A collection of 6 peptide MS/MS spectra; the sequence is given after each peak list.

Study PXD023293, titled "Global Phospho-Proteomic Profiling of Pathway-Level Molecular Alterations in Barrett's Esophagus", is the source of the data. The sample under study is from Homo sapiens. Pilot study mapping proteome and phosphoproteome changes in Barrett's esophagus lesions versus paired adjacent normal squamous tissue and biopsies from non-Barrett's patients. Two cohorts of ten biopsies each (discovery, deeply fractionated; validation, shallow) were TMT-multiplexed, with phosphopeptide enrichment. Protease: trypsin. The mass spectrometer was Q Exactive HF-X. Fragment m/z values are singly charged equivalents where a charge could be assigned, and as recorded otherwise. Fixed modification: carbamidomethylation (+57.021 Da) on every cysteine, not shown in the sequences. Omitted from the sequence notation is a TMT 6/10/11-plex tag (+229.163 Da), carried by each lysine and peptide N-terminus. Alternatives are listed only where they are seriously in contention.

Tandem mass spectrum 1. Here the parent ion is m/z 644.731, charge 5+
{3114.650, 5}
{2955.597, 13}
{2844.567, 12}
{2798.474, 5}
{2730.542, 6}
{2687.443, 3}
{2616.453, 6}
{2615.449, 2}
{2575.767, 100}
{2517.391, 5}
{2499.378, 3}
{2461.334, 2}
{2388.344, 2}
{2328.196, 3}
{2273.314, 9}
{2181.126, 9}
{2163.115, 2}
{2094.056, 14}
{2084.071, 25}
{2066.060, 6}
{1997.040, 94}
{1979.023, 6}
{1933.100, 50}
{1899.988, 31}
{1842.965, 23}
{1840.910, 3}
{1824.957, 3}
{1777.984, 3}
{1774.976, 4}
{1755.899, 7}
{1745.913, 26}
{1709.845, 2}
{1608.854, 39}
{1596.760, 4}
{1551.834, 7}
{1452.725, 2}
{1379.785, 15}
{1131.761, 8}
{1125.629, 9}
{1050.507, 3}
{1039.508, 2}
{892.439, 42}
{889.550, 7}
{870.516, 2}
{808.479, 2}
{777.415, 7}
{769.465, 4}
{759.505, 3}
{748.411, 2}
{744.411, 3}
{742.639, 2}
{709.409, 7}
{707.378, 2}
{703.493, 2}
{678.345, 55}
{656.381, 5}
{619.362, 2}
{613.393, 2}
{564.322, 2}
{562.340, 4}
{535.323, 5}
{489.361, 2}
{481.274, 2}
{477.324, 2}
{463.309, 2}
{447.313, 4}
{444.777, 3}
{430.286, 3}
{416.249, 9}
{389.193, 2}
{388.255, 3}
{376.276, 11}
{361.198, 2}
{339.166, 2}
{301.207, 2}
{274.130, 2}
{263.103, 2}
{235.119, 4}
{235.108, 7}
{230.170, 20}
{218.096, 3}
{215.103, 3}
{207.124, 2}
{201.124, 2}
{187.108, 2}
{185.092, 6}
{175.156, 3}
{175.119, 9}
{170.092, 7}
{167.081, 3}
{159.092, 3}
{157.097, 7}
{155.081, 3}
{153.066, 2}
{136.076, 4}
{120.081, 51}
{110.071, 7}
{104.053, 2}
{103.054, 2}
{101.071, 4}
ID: WFDVDFPSPGPHGGDKETYNNIIR
Match probability: 0.99
Close rivals: -
Intensity explained: 58%
Organism: Homo sapiens
Annotation: 110.07: imm H | 120.08: imm F | 136.08: imm Y | 155.08: int. PG | 157.10: int. PS-CO | 159.09: imm W | 167.08: int. PS-H2O | 175.12: y_1 | 185.09: int. PS | 187.11: int. DV-CO | 207.12: int. PH-CO | 215.10: int. DV | 230.17: cleaved tag | 235.11: int. FD-CO | 235.12: int. PH | 263.10: int. FD | 339.17: int. PSPG | 388.26: a_1 | 389.19: int. PGPH | 416.25: b_1 | 535.32: a_2 | 678.35: b_3 | 777.42: b_4 | 892.44: b_5 | 1039.51: b_6 | 1379.79: y_9 | 1551.83: y_11 | 1608.85: y_12 | 1745.91: y_13 | 1824.96: y_14-H2O | 1842.97: y_14 | 1899.99: y_15 | 1979.02: y_16-H2O | 1997.04: y_16 | 2066.06: y_17-H2O | 2084.07: y_17 | 2163.12: y_18-H2O | 2181.13: y_18 | 2328.20: y_19

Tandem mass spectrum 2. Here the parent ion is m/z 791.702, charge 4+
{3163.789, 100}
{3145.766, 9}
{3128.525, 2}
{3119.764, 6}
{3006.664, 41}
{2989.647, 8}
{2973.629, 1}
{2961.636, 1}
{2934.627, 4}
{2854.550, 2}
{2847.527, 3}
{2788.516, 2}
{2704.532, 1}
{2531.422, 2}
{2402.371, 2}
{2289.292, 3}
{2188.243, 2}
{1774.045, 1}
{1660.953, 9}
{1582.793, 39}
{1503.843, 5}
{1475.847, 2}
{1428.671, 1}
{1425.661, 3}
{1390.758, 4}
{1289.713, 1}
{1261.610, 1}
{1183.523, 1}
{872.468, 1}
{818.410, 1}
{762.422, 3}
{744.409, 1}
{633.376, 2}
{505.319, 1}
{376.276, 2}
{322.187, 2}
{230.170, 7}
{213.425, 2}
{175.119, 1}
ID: TETQEKNTLPTKETIEQEK
Match probability: 0.99
Close rivals: -
Intensity explained: 54%
Organism: Homo sapiens
Annotation: 230.17: cleaved tag | 376.28: y_1 | 505.32: y_2 | 633.38: y_3 | 744.41: y_4-H2O | 762.42: y_4 | 818.41: b_5 | 1289.71: b_7 | 1390.76: b_8 | 1475.85: a_9 | 1503.84: b_9 | 1660.95: y_10 | 1774.05: y_11 | 2188.24: b_13 | 2289.29: b_14 | 2402.37: b_15 | 2531.42: b_16 | 2704.53: y_17 | 2788.52: b_18 | 3163.79: p

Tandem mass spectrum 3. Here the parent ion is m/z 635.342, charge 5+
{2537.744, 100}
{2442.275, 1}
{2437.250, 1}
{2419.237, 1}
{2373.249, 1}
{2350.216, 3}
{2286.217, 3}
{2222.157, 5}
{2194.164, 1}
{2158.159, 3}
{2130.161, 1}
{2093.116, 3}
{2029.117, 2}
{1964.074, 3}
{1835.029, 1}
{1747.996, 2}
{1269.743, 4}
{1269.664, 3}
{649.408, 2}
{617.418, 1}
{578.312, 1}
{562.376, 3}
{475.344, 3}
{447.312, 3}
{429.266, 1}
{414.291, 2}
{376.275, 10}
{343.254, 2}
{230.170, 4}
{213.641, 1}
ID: QAVEM[Oxidation]KNDKSEEEQSSSSVK
Match probability: 0.99
Close rivals: -
Intensity explained: 31%
Organism: Homo sapiens
Annotation: 230.17: cleaved tag | 376.28: y_1 | 429.27: b_2 | 475.34: y_2 | 562.38: y_3 | 649.41: y_4 | 1748.00: b_9 | 1835.03: b_10 | 1964.07: b_11 | 2029.12: b_12-CH4SO | 2093.12: b_12 | 2158.16: b_13-CH4SO | 2194.16: a_13 | 2222.16: b_13 | 2286.22: b_14-CH4SO | 2350.22: b_14 | 2373.25: b_15-CH4SO | 2419.24: b_15-H2O | 2437.25: b_15

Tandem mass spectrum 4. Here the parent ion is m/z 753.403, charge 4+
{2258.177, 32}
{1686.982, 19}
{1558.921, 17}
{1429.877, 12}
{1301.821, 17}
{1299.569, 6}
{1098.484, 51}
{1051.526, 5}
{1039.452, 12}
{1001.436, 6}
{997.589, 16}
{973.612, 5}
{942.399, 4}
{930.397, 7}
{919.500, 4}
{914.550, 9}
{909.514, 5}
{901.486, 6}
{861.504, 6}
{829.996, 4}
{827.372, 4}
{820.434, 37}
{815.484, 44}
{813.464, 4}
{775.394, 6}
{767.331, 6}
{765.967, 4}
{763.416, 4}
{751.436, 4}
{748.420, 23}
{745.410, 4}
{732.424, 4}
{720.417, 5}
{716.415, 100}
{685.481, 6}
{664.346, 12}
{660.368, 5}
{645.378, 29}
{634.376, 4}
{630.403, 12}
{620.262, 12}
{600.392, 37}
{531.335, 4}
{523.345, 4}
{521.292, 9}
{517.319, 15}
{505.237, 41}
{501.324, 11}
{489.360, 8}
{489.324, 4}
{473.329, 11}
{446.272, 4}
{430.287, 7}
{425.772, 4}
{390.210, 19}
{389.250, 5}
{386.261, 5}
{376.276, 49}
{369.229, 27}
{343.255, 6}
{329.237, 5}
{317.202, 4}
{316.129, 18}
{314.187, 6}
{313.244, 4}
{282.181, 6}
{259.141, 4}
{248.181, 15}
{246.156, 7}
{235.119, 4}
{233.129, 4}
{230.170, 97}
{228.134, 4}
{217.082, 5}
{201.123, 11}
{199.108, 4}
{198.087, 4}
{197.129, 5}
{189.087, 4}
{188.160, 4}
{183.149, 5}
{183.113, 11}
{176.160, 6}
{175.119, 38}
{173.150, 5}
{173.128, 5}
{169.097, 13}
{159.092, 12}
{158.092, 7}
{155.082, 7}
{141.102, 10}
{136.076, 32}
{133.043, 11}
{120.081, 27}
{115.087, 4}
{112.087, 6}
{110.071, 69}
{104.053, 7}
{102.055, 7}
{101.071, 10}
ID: SSIINSLKQEQMCNVGVSMGLTR
Match probability: 0.98
Close rivals: -
Intensity explained: 28%
Organism: Homo sapiens
Annotation: 101.07: imm Q | 102.06: imm E | 104.05: imm M | 112.09: imm R-NH3 | 133.04: imm C(cam) | 158.09: y_1-NH3 | 175.12: y_1 | 230.17: cleaved tag | 259.14: y_2-NH3 | 317.20: b_1 | 389.25: y_3 | 446.27: y_4 | 489.32: a_3 | 517.32: b_3 | 630.40: b_4 | 664.35: y_6 | 745.41: y_7-H2O | 763.42: y_7 | 813.46: b_6-H2O | 820.43: y_8 | 901.49: y_9-H2O | 909.51: b_12++ | 919.50: y_9 | 1301.82: b_8 | 1429.88: b_9 | 1558.92: b_10 | 1686.98: b_11

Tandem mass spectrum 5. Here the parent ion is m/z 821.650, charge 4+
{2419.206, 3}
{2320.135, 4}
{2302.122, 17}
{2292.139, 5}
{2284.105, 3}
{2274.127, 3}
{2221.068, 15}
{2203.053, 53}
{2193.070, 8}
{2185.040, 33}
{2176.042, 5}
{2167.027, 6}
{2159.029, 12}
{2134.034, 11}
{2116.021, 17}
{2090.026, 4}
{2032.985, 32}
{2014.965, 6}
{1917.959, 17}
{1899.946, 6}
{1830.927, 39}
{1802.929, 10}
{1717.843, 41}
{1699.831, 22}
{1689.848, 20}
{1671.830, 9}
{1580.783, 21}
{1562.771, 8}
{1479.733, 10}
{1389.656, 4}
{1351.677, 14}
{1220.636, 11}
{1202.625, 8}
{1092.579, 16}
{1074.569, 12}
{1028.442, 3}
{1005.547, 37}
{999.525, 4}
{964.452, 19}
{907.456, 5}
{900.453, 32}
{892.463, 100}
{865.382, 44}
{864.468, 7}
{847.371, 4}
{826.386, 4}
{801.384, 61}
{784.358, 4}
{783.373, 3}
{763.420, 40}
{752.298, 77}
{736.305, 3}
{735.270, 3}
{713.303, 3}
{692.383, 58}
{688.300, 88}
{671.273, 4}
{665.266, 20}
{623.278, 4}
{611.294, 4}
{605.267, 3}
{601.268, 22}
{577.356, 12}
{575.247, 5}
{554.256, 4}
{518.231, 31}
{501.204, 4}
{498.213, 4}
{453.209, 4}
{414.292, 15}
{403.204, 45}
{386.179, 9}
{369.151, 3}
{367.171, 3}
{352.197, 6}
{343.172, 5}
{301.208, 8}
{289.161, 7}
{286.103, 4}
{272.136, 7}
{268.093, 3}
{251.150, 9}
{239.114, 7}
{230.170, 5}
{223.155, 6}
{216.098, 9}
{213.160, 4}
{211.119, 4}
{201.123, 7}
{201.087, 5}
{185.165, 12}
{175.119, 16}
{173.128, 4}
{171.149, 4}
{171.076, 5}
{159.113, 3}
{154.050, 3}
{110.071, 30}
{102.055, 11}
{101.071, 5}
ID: ALYDAELSQMQTHISDTSVVLSM[Oxidation]DNNR
Match probability: 0.99
Close rivals: -
Intensity explained: 90%
Annotation: 101.07: imm Q | 102.06: imm E | 110.07: imm H | 173.13: int. LS-CO | 175.12: y_1 | 185.17: int. VL-CO | 201.09: int. AE | 201.12: int. LS | 211.12: int. TH-CO | 213.16: int. VL | 216.10: int. SQ | 223.16: int. HI-CO | 230.17: cleaved tag | 239.11: int. TH | 251.15: int. HI | 272.14: y_2-NH3 | 289.16: y_2 | 301.21: b_1 | 352.20: int. THI | 367.17: int. QTH | 386.18: y_3-NH3 | 403.20: y_3 | 414.29: b_2 | 453.21: int. HISD | 498.21: int. MQTH | 501.20: y_4-NH3 | 518.23: y_4 | 577.36: b_3 | 601.27: y_5-CH4SO | 665.27: y_5 | 688.30: y_6-CH4SO | 692.38: b_4 | 735.27: y_6-NH3 | 752.30: y_6 | 763.42: b_5 | 801.38: y_7-CH4SO | 847.37: y_7-H2O | 864.47: a_6 | 865.38: y_7 | 892.46: b_6 | 900.45: y_8-CH4SO | 907.46: b_14-NH3++ | 964.45: y_8 | 999.53: y_9-CH4SO | 1005.55: b_7 | 1074.57: b_8-H2O | 1092.58: b_8 | 1202.63: b_9-H2O | 1220.64: b_9 | 1351.68: b_10 | 1389.66: y_13-CH4SO | 1479.73: b_11 | 1562.77: b_12-H2O | 1580.78: b_12 | 1689.85: a_13 | 1699.83: b_13-H2O | 1717.84: b_13 | 1802.93: a_14 | 1830.93: b_14 | 1899.95: b_15-H2O | 1917.96: b_15 | 2014.97: b_16-H2O | 2032.99: b_16 | 2116.02: b_17-H2O | 2134.03: b_17 | 2193.07: a_18 | 2203.05: b_18-H2O | 2221.07: b_18 | 2292.14: a_19 | 2302.12: b_19-H2O | 2320.14: b_19 | 2419.21: b_20

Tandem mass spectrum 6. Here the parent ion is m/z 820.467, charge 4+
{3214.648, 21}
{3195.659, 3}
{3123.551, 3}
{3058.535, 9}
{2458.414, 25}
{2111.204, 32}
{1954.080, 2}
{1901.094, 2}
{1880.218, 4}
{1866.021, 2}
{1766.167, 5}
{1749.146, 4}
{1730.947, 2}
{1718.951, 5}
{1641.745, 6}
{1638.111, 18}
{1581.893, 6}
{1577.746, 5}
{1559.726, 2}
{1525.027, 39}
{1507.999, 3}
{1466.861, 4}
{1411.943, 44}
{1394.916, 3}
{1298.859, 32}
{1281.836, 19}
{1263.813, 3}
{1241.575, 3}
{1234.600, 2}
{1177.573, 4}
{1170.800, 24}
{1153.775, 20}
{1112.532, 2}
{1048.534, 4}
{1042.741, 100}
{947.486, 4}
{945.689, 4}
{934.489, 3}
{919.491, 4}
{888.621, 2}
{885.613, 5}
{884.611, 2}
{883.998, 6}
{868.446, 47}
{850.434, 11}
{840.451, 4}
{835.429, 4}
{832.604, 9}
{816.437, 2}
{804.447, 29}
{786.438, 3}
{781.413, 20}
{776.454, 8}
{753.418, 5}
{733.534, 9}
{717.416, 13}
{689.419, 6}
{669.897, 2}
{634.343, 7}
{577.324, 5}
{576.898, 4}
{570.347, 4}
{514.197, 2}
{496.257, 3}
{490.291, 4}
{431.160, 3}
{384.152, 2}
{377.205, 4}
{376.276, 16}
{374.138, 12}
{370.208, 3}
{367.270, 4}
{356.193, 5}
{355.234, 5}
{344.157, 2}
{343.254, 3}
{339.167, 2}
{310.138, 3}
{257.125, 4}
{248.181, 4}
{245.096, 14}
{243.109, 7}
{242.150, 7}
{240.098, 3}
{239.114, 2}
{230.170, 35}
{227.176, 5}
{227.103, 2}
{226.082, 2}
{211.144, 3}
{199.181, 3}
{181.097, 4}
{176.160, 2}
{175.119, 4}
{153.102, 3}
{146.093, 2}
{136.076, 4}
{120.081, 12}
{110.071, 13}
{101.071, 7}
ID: M[Oxidation]LSGFSPM[Oxidation]EGTNQLLLQQPLVKK
Match probability: 0.99
Close rivals: -
Intensity explained: 74%
Organism: Homo sapiens
Annotation: 101.07: imm Q | 120.08: imm F | 199.18: int. LL-CO | 211.14: int. PL | 227.18: int. LL | 230.17: cleaved tag | 242.15: int. QL | 243.11: int. NQ | 245.10: int. PM[Oxidation] | 257.13: int. QQ | 344.16: int. TNQ | 355.23: int. QLL | 356.19: int. NQL | 367.27: y_2++ | 370.21: int. LQQ | 374.14: int. PM[Oxidation]E | 376.28: y_1 | 377.21: b_1 | 431.16: int. PM[Oxidation]EG | 490.29: b_2 | 570.35: b_4-CH4SO | 577.32: b_3 | 634.34: b_4 | 717.42: b_5-CH4SO | 733.53: y_2 | 753.42: a_5 | 781.41: b_5 | 804.45: b_6-CH4SO | 832.60: y_3 | 840.45: a_6 | 850.43: b_6-H2O | 868.45: b_6 | 945.69: y_4 | 947.49: b_7-H2O | 1042.74: y_5 | 1048.53: b_8-CH4SO | 1112.53: b_8 | 1153.78: y_6-NH3 | 1170.80: y_6 | 1177.57: b_9-CH4SO | 1234.60: b_10-CH4SO | 1241.58: b_9 | 1281.84: y_7-NH3 | 1298.86: y_7 | 1394.92: y_8-NH3 | 1411.94: y_8 | 1508.00: y_9-NH3 | 1525.03: y_9 | 1577.75: b_13-CH4SO | 1638.11: y_10 | 1641.75: b_13 | 1749.15: y_11-NH3 | 1766.17: y_11 | 1880.22: y_12